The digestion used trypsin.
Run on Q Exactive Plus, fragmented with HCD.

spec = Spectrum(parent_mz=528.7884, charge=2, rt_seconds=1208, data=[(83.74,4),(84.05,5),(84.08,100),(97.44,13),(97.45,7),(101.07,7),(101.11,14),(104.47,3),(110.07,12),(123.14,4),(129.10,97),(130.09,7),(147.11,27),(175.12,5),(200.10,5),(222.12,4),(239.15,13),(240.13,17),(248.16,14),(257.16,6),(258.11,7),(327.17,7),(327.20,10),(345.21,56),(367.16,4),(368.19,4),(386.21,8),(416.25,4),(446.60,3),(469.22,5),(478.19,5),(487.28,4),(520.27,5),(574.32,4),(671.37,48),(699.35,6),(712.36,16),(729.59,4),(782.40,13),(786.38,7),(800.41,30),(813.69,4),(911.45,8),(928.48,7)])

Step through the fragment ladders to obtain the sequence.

For precursor m/z 528.7884 and charge 2+: neutral mass 1055.562 Da.

y-ion series, C-terminus onward, starting at 19.018 (water plus a proton):
y1 147.11: +128.09 = K
y2 248.16: +101.05 = T
y3 345.21: +97.05 = P
y4 416.25: +71.04 = A
y6 574.32: +158.07 = a gap, perhaps A + S, or G + T
y7 671.37: +97.05 = P
y8 800.41: +129.04 = E
y9 928.48: +128.07 = Q
Taking the last y ion from MH+ leaves 128.09 = K

b series, reading in from the N-terminus, initial value a proton (1.007):
b2 257.16: +256.15 = a gap, perhaps K + Q
b3 386.21: +129.05 = E
b ion 712.36: +326.15 = an open gap
MH+ less water exceeds the last b ion by 326.20, corresponding to an open gap

Together the steps give KQEP[gap 158.07]APTK, with each open stretch written as its mass.

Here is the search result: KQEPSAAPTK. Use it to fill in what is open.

- SA: calculated 158.069, observed 158.07
Whole peptide: calculated 1055.561 Da, measured 1055.562.

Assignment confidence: 0.99
Fragment ions:
147.11 → y(1) +K
248.16 → y(2) +T
345.21 → y(3) +P
416.25 → y(4) +A
574.32 → y(6) +SA
671.37 → y(7) +P
800.41 → y(8) +E
928.48 → y(9) +Q
257.16 → b(2) +KQ
386.21 → b(3) +E
712.36 → b(7)
129.10 → y(1)-H2O
130.09 → y(1)-NH3
327.20 → y(3)-H2O
782.40 → y(8)-H2O
911.45 → y(9)-NH3
239.15 → b(2)-H2O
240.13 → b(2)-NH3
368.19 → b(3)-H2O
101.11 → a(1)
520.27 → parent-NH3^2
258.11 → internal-QE
327.17 → internal-PSAA
84.05 → imm E-H2O
84.08 → imm K-NH3
101.07 → imm Q